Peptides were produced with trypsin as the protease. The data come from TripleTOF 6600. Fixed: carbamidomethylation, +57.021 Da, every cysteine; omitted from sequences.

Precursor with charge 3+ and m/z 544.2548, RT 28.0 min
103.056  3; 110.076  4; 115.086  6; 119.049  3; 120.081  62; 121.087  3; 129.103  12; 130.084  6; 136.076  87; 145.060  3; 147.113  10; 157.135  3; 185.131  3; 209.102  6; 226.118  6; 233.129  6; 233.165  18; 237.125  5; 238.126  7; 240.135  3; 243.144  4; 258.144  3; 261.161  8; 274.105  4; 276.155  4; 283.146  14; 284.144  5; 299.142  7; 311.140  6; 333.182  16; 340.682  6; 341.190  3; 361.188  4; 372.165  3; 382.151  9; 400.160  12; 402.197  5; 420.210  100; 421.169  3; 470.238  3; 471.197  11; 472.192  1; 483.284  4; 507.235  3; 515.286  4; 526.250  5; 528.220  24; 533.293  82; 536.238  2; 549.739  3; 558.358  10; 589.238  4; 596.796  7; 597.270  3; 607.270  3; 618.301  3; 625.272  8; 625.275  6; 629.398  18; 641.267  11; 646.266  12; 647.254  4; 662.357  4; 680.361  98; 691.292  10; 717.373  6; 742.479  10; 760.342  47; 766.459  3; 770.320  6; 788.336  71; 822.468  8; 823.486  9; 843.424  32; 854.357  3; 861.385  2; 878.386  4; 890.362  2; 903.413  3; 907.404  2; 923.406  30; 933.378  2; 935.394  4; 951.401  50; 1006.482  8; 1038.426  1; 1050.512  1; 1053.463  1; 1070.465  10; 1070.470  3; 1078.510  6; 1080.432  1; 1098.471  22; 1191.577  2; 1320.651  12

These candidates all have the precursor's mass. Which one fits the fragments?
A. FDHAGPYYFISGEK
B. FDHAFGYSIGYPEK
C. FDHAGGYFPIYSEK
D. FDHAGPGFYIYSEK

Answer: A (FDHAGPYYFISGEK).

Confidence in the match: confident, 99%
Fragment assignments:
  120.081 imm. F
  129.103 y1-H2O
  130.084 y1-NH3
  136.076 imm. Y
  145.060 internal SG
  147.113 y1
  209.102 internal HA
  226.118 internal AGP
  233.165 internal FI-CO
  258.144 y2-H2O
  261.161 internal FI
  274.105 internal SGE
  276.155 y2
  283.146 internal YF-CO
  311.140 internal YF
  333.182 y3
  340.682 y6^2+
  372.165 a3
  382.151 b3-H2O
  400.160 b3
  402.197 y4-H2O
  420.210 y4
  471.197 b4
  515.286 y5-H2O
  528.220 b5
  533.293 y5
  549.739 b9^2+
  597.270 b10-H2O^2+
  607.270 b6-H2O
  625.272 b6
  662.357 y6-H2O
  680.361 y6
  760.342 a7
  770.320 b7-H2O
  788.336 b7
  843.424 y7
  923.406 a8
  933.378 b8-H2O
  951.401 b8
  1006.482 y8
  1070.470 a9
  1098.471 b9